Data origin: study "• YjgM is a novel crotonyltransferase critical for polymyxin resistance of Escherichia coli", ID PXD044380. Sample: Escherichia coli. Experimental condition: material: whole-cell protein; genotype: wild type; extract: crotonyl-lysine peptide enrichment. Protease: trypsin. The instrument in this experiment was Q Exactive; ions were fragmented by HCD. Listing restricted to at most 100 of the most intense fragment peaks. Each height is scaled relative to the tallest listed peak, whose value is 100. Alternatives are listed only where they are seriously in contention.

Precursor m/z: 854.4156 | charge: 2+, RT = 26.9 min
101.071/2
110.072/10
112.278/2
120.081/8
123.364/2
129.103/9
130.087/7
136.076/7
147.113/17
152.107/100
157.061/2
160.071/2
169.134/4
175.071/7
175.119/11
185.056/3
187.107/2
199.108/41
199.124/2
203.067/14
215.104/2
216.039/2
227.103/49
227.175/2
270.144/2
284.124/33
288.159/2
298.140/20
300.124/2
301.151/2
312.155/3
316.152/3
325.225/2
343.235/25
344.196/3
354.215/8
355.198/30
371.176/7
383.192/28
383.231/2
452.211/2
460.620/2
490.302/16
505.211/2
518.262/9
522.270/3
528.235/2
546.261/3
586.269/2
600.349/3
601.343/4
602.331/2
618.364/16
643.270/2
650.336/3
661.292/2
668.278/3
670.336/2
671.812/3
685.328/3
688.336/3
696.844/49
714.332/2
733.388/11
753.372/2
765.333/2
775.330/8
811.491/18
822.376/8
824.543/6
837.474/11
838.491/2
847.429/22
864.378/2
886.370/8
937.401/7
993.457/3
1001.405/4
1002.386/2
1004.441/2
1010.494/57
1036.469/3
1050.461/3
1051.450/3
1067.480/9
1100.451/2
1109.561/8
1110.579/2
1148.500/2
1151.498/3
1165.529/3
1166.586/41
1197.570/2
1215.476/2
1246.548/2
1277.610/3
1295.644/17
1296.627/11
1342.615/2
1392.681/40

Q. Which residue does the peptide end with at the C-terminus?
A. It is lysine (K).

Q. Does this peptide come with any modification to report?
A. The answer is yes: crotonylation on K13.

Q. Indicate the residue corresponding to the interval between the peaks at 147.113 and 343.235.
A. It works out to 196.122, which fits lysine (K) with crotonylation (residue mass 196.121).

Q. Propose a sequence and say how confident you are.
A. DSLPEGVYNDQFK(cr)K
Probability: 99%

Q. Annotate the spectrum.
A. 101.071 -> imm(Q), 120.081 -> imm(F), 129.103 -> y1-H2O, 130.087 -> y1-NH3, 136.076 -> imm(Y), 147.113 -> y1, 175.071 -> a2, 185.056 -> b2-H2O, 199.108 -> internal-PE-CO, 203.067 -> b2, 227.103 -> internal-PE, 284.124 -> internal-PEG, 288.159 -> a3, 298.140 -> b3-H2O, 316.152 -> b3, 325.225 -> y2-H2O, 343.235 -> y2, 344.196 -> internal-FK(cr), 383.192 -> internal-PEGV, 490.302 -> y3, 600.349 -> y4-H2O, 601.343 -> y4-NH3, 618.364 -> y4, 688.336 -> y11-NH3²⁺, 696.844 -> y11²⁺, 733.388 -> y5, 847.429 -> y6, 993.457 -> y7-NH3, 1010.494 -> y7, 1109.561 -> y8, 1166.586 -> y9, 1277.610 -> y10-H2O, 1295.644 -> y10, 1392.681 -> y11

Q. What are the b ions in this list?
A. b2 and b3.

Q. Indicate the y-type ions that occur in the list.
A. y1, y2, y3, y4, y5, y6, y7, y8, y9, y10 and y11.

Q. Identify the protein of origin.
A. Lysine--tRNA ligase, heat inducible (lysU, P0A8N6), residues 102 to 115.

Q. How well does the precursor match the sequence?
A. A theoretical m/z of 854.4149 puts the error at +0.9 ppm.